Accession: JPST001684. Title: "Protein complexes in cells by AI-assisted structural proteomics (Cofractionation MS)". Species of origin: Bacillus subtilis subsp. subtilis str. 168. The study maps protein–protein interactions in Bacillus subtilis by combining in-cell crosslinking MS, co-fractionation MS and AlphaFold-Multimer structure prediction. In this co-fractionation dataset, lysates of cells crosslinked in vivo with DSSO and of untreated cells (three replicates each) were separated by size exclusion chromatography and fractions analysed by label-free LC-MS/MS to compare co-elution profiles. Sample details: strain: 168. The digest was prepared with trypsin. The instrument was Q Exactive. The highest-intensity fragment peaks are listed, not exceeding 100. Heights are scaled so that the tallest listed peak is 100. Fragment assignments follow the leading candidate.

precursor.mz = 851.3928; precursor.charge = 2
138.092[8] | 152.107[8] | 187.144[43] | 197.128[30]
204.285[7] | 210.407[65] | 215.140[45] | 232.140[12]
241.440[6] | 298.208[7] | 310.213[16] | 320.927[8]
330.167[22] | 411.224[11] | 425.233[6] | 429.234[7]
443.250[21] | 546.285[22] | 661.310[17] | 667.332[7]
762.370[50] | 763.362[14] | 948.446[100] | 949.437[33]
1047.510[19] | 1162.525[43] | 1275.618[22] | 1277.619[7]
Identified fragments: 197.128 = b2-CH4SO | 411.224 = y3 | 661.310 = b5 | 1162.525 = b9
Likeliest peptide: M[+15.9949]LEDRQFPEEYTK 0.90
Chemical formula: C74H112N18O26S | Calculated mass: 1700.7716 Da | Share of listed intensity explained: 15% | Source protein: Global transcriptional regulator CodY (codY, P39779) | Position in protein: 65-77 | Stretches of unproven order: M1-R5, Q6-E9, Y11-K13